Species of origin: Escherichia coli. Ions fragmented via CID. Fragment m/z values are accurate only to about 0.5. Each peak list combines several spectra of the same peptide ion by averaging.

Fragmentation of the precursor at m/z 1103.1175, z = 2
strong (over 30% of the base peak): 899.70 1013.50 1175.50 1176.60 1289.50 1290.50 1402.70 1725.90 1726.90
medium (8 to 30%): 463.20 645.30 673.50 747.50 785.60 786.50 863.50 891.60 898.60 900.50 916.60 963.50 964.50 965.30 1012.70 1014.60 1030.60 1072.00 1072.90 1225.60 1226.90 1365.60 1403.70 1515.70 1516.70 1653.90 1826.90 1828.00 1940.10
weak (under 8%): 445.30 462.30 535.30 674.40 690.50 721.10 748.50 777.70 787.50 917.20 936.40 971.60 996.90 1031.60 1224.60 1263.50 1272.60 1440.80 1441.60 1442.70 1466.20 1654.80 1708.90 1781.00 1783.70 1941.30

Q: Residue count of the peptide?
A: 19 residues in total.

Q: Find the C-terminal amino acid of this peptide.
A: Lysine, written K.

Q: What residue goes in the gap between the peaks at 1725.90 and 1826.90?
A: Measured gap 101.00 versus residue mass 101.05: a match to threonine (T).

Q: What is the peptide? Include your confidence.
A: QHITPILINPDTDLVQFLK
Probability correct: 0.99

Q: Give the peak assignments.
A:
535.30: y4
747.50: y6 +LV
963.50: y8 +TD
1175.50: y10 +PD
1289.50: y11 +N
645.30: y11^2
1402.70: y12 +I
1515.70: y13 +L
1725.90: y15 +PI
863.50: y15^2
1826.90: y16 +T
1940.10: y17 +I
690.50: b6
916.60: b8 +LI
1030.60: b9 +N
1272.60: y11-17
1708.90: y15-17
462.30: b4-18
463.20: b4-17
673.50: b6-17
785.60: b7-18
898.60: b8-18
1012.70: b9-18
1013.50: b9-17
1224.60: b11-18
1225.60: b11-17
1440.80: b13-18
1441.60: b13-17
1653.90: b15-17
1781.00: b16-18
786.50: b7-17 or b14^2
899.70: b16^2 or b8-17
674.40: b6-17 13C
748.50: y6 13C
964.50: y8 13C
1014.60: b9-17 13C
1031.60: b9 13C
1176.60: y10 13C
1290.50: y11 13C
1403.70: y12 13C
1442.70: b13-17 13C
1516.70: y13 13C
1654.80: b15-17 13C
1726.90: y15 13C
1828.00: y16 13C

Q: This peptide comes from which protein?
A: Polyphosphate kinase (ppk, P0A7B1), residues 133 to 151.

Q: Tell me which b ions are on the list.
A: b6, b8 and b9.